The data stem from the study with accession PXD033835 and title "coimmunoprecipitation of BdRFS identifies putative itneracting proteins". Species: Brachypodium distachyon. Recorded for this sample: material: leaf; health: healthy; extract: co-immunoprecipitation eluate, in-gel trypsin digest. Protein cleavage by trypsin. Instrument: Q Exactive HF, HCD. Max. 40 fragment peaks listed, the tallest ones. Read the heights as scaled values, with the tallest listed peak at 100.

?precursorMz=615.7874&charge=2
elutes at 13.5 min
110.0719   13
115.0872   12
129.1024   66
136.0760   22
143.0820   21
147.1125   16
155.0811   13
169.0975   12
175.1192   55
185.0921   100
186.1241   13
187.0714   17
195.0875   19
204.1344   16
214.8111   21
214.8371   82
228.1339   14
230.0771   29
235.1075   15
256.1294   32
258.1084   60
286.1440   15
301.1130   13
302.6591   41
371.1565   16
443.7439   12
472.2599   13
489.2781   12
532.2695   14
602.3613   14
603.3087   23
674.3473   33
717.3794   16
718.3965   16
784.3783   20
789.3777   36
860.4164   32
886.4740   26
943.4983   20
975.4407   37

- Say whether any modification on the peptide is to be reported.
  Yes: acetylation on the N-terminus.

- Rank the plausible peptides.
  * [+42.0106]-AAADADAAEVER [0.99]

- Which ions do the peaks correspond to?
  175.1192 y1+
185.0921 b2+
228.1339 a3+
256.1294 b3+
258.1084 int(AAD)
371.1565 b4+
532.2695 y4+
603.3087 y5+
674.3473 y6+
789.3777 y7+
860.4164 y8+
975.4407 y9+

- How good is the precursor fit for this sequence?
  That is an error of +6.4 ppm, since the calculated m/z is 615.7835.

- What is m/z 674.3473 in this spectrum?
  Peak at m/z 674.3473, assigned y6+: the last 6 residues (AAEVER), charge 1+.

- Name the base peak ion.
  The annotation at m/z 185.0921 is b2+, which stands for the first 2 residues (AA), charge 1+.

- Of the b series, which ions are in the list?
  b2, b3 and b4.